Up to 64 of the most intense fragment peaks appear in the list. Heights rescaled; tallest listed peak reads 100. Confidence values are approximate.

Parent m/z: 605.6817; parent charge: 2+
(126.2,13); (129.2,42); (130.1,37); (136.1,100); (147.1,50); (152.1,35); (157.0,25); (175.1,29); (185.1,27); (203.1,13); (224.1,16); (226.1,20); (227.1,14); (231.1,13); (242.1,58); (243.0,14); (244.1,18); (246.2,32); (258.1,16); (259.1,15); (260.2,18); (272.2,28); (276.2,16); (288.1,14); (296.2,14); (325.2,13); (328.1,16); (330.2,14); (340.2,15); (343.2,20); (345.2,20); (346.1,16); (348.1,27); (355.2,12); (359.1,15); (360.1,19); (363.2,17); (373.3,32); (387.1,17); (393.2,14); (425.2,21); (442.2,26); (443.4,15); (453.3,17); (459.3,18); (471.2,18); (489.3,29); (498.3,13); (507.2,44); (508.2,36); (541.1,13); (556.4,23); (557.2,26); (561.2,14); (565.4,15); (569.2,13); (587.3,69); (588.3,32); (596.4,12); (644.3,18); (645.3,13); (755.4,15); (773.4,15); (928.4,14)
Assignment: S(+79.97)DGESDS(+79.97)PEK, 0.95
PTMs: phosphorylation on S1 and phosphorylation on S7
Molecular formula: C40H65N11O28P2
Intensity explained: 22%
Bond coverage: 6 of 9
Source protein: Amyloid-beta A4 precursor protein-binding family A member 1 (Apba1, B2RUJ5)
Position in protein: 246-255
Residues whose order the peaks leave open: S1-D2, E4-S5, D6-S7
Fragment assignments:
(126.2,13) = none; (129.2,42) = y1-18; (130.1,37) = none; (136.1,100) = none; (147.1,50) = y1; (152.1,35) = none; (157.0,25) = none; (175.1,29) = none; (185.1,27) = b2-98; (203.1,13) = none; (224.1,16) = none; (226.1,20) = none; (227.1,14) = none; (231.1,13) = none; (242.1,58) = b3-98; (243.0,14) = none; (244.1,18) = none; (246.2,32) = none; (258.1,16) = none; (259.1,15) = none; (260.2,18) = none; (272.2,28) = none; (276.2,16) = y2; (288.1,14) = none; (296.2,14) = none; (325.2,13) = none; (328.1,16) = y5^2; (330.2,14) = none; (340.2,15) = b3; (343.2,20) = none; (345.2,20) = none; (346.1,16) = none; (348.1,27) = none; (355.2,12) = none; (359.1,15) = none; (360.1,19) = none; (363.2,17) = none; (373.3,32) = y3; (387.1,17) = none; (393.2,14) = none; (425.2,21) = none; (442.2,26) = y4-98; (443.4,15) = none; (453.3,17) = none; (459.3,18) = none; (471.2,18) = none; (489.3,29) = none; (498.3,13) = none; (507.2,44) = none; (508.2,36) = none; (541.1,13) = none; (556.4,23) = none; (557.2,26) = none; (561.2,14) = none; (565.4,15) = none; (569.2,13) = none; (587.3,69) = none; (588.3,32) = none; (596.4,12) = none; (644.3,18) = y6-98; (645.3,13) = none; (755.4,15) = none; (773.4,15) = y7-98; (928.4,14) = y8

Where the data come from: The specimen is from Mus musculus. Instrument = Orbitrap Fusion Lumos. Fragment m/z values are accurate only to about 0.5.